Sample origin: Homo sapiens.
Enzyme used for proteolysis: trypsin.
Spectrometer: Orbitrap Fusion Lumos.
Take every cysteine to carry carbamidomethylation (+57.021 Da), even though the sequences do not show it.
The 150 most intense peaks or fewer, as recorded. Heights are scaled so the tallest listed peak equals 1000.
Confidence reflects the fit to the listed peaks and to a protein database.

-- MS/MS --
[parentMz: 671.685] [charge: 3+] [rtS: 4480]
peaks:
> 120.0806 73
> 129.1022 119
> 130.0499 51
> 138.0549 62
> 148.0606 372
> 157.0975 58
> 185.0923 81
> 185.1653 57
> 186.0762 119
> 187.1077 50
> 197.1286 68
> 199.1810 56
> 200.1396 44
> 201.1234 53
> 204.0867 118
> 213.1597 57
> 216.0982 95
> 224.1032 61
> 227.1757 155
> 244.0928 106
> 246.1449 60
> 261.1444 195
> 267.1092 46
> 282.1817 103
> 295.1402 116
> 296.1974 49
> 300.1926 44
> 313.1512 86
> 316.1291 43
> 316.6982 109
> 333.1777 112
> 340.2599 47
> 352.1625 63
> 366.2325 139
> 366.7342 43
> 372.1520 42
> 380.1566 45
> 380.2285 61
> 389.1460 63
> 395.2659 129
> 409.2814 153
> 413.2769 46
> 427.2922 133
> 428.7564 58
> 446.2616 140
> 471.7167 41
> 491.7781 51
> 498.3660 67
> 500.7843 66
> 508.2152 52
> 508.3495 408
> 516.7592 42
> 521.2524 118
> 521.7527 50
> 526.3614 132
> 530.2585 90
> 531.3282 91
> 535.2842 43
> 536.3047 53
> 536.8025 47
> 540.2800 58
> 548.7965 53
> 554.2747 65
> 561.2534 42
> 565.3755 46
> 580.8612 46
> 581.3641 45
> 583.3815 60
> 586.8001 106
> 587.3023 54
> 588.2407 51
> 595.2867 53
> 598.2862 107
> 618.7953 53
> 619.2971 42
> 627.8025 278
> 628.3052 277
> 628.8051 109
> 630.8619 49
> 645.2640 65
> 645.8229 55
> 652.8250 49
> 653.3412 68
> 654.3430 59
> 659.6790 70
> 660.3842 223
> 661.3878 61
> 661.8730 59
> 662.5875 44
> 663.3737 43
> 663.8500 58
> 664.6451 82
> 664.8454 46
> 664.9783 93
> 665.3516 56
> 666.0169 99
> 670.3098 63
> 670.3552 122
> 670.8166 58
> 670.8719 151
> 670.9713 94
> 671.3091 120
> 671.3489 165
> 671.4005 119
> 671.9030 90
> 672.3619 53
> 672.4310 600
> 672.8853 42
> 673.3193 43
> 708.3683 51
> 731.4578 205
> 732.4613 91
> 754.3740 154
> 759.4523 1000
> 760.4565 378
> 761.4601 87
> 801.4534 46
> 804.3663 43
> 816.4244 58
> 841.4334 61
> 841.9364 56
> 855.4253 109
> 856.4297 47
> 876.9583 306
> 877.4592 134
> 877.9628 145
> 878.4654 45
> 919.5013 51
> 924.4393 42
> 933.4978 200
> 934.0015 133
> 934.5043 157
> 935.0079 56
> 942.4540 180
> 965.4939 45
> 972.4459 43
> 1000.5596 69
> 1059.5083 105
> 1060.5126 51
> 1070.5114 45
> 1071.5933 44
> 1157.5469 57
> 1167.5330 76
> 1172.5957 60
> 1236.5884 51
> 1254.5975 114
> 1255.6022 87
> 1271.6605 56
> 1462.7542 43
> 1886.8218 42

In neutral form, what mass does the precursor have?
2012.033 Da, found by subtracting 1.00728 from the m/z and multiplying the difference by 3.

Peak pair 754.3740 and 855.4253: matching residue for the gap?
The gap is 101.0513, which matches threonine (T), residue mass 101.0477.

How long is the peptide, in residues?
Peptide length = 20 residues.

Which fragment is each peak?
120.0806: imm F
129.1022: a2
130.0499: y1-H2O
148.0606: y1
157.0975: b2
185.0923: int PS
185.1653: int IV-CO
197.1286: int VP
201.1234: int SI
213.1597: int IV
216.0982: int SGA
261.1444: y2
267.1092: int HE
282.1817: int SIV-H2O
300.1926: int SIV
313.1512: int PSGA
380.2285: b7²⁺
428.7564: b8²⁺
491.7781: b10-H2O²⁺
500.7843: b10²⁺
536.3047: b11²⁺
536.8025: b11²⁺ M+1
598.2862: y5
618.7953: y13-H2O²⁺
619.2971: y13-H2O²⁺ M+1
627.8025: y13²⁺
628.3052: y13²⁺ M+1
628.8051: y13²⁺ M+2
660.3842: b6
661.3878: b6 M+1
666.0169: precursor-NH3³⁺
731.4578: a7
732.4613: a7 M+1
754.3740: y7
759.4523: b7
760.4565: b7 M+1
761.4601: b7 M+2
841.4334: b17²⁺
841.9364: b17²⁺ M+1
855.4253: y8
856.4297: y8 M+1
876.9583: b18²⁺
877.4592: b18²⁺ M+1
877.9628: b18²⁺ M+2
878.4654: b18²⁺ M+3
924.4393: y9-H2O
933.4978: b19²⁺
934.0015: b19²⁺ M+1
934.5043: b19²⁺ M+2
935.0079: b19²⁺ M+3
942.4540: y9
1000.5596: b10
1070.5114: y11
1071.5933: b11
1157.5469: y12
1236.5884: y13-H2O
1254.5975: y13
1255.6022: y13 M+1

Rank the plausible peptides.
GVFRSIVPSGASTGVHEALE
How sure: 0.99

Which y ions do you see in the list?
y1, y2, y5, y7, y8, y9, y11, y12 and y13.